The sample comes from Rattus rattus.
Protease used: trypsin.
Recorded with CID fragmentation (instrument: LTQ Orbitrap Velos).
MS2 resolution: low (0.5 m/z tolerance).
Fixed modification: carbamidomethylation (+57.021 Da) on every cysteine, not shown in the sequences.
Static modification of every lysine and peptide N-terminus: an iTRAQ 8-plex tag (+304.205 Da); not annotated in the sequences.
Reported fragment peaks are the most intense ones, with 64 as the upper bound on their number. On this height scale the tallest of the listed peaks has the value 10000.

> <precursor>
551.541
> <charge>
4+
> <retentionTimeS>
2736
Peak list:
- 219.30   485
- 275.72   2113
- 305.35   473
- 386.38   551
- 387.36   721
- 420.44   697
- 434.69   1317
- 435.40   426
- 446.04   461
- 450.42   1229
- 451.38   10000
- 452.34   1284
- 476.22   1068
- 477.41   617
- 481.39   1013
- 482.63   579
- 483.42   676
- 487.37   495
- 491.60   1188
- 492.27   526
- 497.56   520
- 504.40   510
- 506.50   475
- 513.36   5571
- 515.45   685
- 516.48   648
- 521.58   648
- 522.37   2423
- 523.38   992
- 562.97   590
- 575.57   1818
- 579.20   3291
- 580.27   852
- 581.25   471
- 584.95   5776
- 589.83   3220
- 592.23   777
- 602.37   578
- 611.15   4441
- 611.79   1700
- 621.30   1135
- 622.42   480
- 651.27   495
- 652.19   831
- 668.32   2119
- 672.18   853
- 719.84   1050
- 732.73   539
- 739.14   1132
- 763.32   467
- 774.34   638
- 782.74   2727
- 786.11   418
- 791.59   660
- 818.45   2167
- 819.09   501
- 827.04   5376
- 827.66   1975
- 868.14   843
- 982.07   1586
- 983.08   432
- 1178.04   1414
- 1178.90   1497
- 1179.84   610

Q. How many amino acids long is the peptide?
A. 15 residues long.

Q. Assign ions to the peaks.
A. 275.72 is y2++, 434.69 is b5++, 451.38 is y1+, 452.34 is y1+ iso1, 491.60 is b6++, 513.36 is y7++, 562.97 is y8++, 589.83 is b8++, 592.23 is b3+, 611.15 is y9++, 621.30 is y3+, 622.42 is y3+ iso1, 668.32 is y10++, 719.84 is b10++, 732.73 is y11++, 739.14 is b4+, 763.32 is b11++, 782.74 is b12-H2O++, 818.45 is b13-H2O++, 827.04 is b13++, 868.14 is b5+ or b14-H2O++

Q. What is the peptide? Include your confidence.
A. DGDFENPVPYSGAVK (confidence 99%)

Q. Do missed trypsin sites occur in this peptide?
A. No missed sites.

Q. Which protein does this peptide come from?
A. Endoplasmic reticulum resident protein 29 (Erp29, P52555, Rattus norvegicus), residues 123 to 137.

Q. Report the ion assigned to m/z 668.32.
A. The annotation at m/z 668.32 is y10++, which stands for the last 10 residues (NPVPYSGAVK), charge 2+.

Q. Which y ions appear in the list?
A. y1, y2, y3, y7, y8, y9, y10 and y11.